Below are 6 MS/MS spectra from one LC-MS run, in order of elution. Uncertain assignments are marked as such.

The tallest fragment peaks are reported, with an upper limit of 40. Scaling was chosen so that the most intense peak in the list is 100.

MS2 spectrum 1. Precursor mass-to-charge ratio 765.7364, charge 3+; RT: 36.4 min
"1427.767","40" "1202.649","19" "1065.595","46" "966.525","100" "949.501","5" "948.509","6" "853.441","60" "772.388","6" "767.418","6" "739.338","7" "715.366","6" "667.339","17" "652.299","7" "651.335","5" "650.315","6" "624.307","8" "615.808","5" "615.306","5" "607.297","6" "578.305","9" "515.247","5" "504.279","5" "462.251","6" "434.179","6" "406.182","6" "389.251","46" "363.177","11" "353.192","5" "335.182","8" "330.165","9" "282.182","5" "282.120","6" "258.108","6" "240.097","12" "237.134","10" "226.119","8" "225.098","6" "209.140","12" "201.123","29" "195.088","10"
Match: SIEQGHSKPQHVLSVYDTLR picked at isotope +1
Reliability: confident
Fragment ions: 389.25 -> y3; 504.28 -> y4; 667.34 -> y5; 853.44 -> y7; 966.53 -> y8; 1065.60 -> y9; 1202.65 -> y10; 1427.77 -> y12; 201.12 -> b2; 330.17 -> b3; 515.25 -> b5; 652.30 -> b6; 739.34 -> b7; 615.31 -> b11²⁺; 650.32 -> y5-NH3; 948.51 -> y8-H2O; 949.50 -> y8-NH3; 624.31 -> a6; 195.09 -> GH internal; 209.14 -> HV-CO internal; 225.10 -> HS internal; 226.12 -> PQ internal; 237.13 -> HV internal; 240.10 -> EQ-H2O internal; 258.11 -> EQ internal; 282.12 -> GHS internal; 335.18 -> HSK-H2O internal; 353.19 -> HSK internal; 363.18 -> PQH internal; 615.81 -> b11²⁺ 13C

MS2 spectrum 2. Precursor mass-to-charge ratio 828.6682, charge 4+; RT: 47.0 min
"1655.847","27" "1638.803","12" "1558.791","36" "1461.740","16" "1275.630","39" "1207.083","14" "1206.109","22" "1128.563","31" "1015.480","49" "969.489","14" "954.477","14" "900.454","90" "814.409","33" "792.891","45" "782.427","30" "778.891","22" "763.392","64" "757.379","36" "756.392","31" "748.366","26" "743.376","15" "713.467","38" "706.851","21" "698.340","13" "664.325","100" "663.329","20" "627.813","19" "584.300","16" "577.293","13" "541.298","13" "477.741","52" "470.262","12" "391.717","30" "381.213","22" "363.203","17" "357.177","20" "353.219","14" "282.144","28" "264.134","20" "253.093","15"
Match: SLRRPGDGDAAASASTAAPPSVFLDHVSATTER picked at isotope +1
Reliability: confident
Fragment ions: 577.29 -> y5; 664.33 -> y6; 763.39 -> y7; 900.45 -> y8; 1015.48 -> y9; 1128.56 -> y10; 1275.63 -> y11; 1461.74 -> y13; 1558.79 -> y14; 1655.85 -> y15; 782.43 -> b7; 391.72 -> b7²⁺; 954.48 -> b9; 477.74 -> b9²⁺; 584.30 -> b12²⁺; 627.81 -> b13²⁺; 663.33 -> b14²⁺; 706.85 -> b15²⁺; 757.38 -> b16²⁺; 792.89 -> b17²⁺; 1206.11 -> b25²⁺; 969.49 -> b30³⁺; 698.34 -> b15-NH3²⁺; 748.37 -> b16-H2O²⁺; 1638.80 -> b18-NH3; 253.09 -> DH internal; 264.13 -> PPS-H2O internal; 282.14 -> PPS internal; 381.21 -> PPSV internal

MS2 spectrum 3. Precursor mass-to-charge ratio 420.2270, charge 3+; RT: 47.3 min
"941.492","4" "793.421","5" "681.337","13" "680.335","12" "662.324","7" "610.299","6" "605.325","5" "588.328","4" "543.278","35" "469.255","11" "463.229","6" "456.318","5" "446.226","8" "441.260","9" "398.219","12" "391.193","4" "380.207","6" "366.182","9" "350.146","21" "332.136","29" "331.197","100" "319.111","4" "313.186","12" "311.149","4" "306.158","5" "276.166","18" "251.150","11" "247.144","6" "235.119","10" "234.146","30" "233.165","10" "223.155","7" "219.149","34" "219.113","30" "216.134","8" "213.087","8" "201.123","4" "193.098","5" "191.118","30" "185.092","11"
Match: VFAFIHPDPSK picked at isotope +1
Reliability: confident
Fragment ions: 234.15 -> y2; 331.20 -> y3; 446.23 -> y4; 543.28 -> y5; 680.34 -> y6; 793.42 -> y7; 247.14 -> b2; 216.13 -> y2-H2O; 313.19 -> y3-H2O; 662.32 -> y6-H2O; 219.15 -> a2; 185.09 -> PS internal; 191.12 -> FA-CO internal; 213.09 -> PD internal; 219.11 -> FA internal; 223.16 -> IH-CO internal; 235.12 -> HP internal; 251.15 -> IH internal; 350.15 -> HPD internal; 366.18 -> FAF internal; 398.22 -> FIH internal; 463.23 -> IHPD internal; 469.26 -> AFIH internal; 681.34 -> y6 13C

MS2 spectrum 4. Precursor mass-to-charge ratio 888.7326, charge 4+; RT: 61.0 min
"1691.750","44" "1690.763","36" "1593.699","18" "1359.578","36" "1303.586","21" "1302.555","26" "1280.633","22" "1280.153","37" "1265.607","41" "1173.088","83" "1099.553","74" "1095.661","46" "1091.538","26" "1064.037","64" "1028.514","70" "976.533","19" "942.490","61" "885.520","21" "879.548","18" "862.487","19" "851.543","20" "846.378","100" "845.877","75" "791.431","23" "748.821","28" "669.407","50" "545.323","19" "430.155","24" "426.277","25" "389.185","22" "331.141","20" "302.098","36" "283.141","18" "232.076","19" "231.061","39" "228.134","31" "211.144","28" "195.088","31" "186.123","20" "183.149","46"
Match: VLRDGKPILNVFAAGDC[+57.0215]AASNERPLPTLAAVASR picked at isotope +2
Reliability: probable
Fragment ions: 885.52 -> y9; 1095.66 -> y11; 791.43 -> y15²⁺; 862.49 -> y17²⁺; 942.49 -> y18²⁺; 1028.51 -> y20²⁺; 1064.04 -> y21²⁺; 1099.55 -> y22²⁺; 1173.09 -> y23²⁺; 669.41 -> b6; 879.55 -> b8; 545.32 -> b10-NH3²⁺; 851.54 -> a8

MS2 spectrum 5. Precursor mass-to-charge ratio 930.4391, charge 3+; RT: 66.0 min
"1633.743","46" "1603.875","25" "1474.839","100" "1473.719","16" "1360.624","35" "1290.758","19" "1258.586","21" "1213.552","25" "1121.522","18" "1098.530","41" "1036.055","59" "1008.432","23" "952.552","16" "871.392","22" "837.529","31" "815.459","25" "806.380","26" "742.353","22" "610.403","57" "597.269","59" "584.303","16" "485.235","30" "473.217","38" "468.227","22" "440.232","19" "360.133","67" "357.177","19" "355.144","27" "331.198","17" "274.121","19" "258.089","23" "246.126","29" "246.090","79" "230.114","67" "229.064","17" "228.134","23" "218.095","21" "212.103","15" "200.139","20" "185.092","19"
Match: NMNLVPTSAQVC[+57.0215]LFDNIENQTSHR picked at isotope +1
Reliability: possible
Next best: NMNLVPTSAQ[+0.9840]VC[+57.0215]LFDNIENQTSHR [possible]
A deamidated peptide is hard to tell from a heavier isotope of the unmodified one.
Fragment ions (first sequence): 742.35 -> y6; 871.39 -> y7; 1098.53 -> y9; 1213.55 -> y10; 1360.62 -> y11; 1473.72 -> y12; 1633.74 -> y13; 246.09 -> b2; 360.13 -> b3; 473.22 -> b4; 229.06 -> b2-NH3; 218.10 -> a2; 357.18 -> NIE internal; 485.24 -> IENQ internal; 584.30 -> PTSAQV internal

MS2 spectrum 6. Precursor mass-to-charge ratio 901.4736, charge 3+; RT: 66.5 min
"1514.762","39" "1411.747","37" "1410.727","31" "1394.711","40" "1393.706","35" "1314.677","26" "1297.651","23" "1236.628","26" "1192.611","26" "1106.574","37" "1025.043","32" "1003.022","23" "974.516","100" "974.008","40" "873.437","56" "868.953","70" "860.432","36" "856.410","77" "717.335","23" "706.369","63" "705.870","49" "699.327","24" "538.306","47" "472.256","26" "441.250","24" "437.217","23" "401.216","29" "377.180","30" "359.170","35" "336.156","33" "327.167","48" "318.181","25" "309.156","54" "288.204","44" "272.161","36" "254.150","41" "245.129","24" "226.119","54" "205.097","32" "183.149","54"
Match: FGITAYTPIPGATPPPFVPPC[+57.0215]STRR picked at isotope +2
Reliability: probable
Fragment ions: 873.44 -> y7; 437.22 -> y7²⁺; 1410.73 -> y12; 705.87 -> y12²⁺; 868.95 -> y16²⁺; 974.01 -> y18²⁺; 205.10 -> b2; 318.18 -> b3; 856.41 -> y7-NH3; 1393.71 -> y12-NH3; 860.43 -> y16-NH3²⁺; 401.22 -> b4-H2O; 472.26 -> b5-H2O; 226.12 -> PGA internal; 254.15 -> GIT-H2O internal; 272.16 -> GIT internal; 327.17 -> PGAT internal; 336.16 -> TAY internal; 441.25 -> PPFV internal; 538.31 -> PPPFV internal; 699.33 -> PPC[+57.0215]STR internal; 706.37 -> y12²⁺ 13C; 974.52 -> y18²⁺ 13C; 1394.71 -> y12-NH3 13C

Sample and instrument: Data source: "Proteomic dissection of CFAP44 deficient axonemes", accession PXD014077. Source organism: Leishmania mexicana MHOM/GT/2001/U1103. Sample details: strain: MHOM/GT/2001/U1103 Cas9 T7; material: flagellar skeletons (axonemes) of promastigotes; genotype: parental (Cas9 T7); extract: detergent- and salt-insoluble flagellar skeleton fraction. Enzyme used for proteolysis: trypsin. Data were collected with HCD fragmentation on Q Exactive.